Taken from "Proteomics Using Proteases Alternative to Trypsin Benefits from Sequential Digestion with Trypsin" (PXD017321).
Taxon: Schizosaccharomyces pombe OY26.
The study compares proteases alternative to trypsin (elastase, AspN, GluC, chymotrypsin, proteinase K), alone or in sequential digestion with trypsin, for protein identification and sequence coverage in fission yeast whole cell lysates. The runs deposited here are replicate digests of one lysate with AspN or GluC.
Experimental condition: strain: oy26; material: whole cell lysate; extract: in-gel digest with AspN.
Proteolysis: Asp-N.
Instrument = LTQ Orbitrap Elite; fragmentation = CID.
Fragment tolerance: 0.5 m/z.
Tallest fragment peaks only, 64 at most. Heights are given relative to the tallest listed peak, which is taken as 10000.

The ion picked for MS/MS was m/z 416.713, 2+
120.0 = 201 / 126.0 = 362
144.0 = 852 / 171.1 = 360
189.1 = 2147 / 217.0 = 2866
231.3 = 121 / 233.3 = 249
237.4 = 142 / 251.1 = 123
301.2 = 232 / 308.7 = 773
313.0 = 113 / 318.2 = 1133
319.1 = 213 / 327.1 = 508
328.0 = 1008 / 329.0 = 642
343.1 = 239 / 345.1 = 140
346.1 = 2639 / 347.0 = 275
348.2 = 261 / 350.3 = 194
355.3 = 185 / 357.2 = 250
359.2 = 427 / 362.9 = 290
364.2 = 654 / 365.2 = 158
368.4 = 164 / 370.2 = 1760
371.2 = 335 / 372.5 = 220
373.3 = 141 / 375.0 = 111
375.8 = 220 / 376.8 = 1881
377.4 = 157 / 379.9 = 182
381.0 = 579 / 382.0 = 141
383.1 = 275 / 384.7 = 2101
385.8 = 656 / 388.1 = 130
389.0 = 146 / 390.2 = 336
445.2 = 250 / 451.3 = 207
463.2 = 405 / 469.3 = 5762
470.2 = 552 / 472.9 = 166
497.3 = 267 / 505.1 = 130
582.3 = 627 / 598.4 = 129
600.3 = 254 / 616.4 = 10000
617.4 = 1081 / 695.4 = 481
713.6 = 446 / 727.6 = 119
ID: DTFVHIT
Certainty: high, 99%
PTMs: none
Molecular formula: C38H57N9O12
Theoretical neutral mass: 831.4127 Da
Share of listed intensity explained: 66%
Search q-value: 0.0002
From protein: Small ribosomal subunit protein uS11A (rps1401, P0CT56)
Organism: Schizosaccharomyces pombe
Order not shown by the fragments: I6-T7
Marked peaks: 189.1 -> a2 | 217.0 -> b2 | 233.3 -> y2 | 308.7 -> y5^2 | 346.1 -> b3-H2O | 359.2 -> y6^2 | 364.2 -> b3 | 365.2 -> b3 13C | 370.2 -> y3 | 371.2 -> y3 13C | 445.2 -> b4-H2O | 451.3 -> y4-H2O | 463.2 -> b4 | 469.3 -> y4 | 470.2 -> y4 13C | 582.3 -> b5-H2O | 600.3 -> b5 | 616.4 -> y5 | 617.4 -> y5 13C | 695.4 -> b6-H2O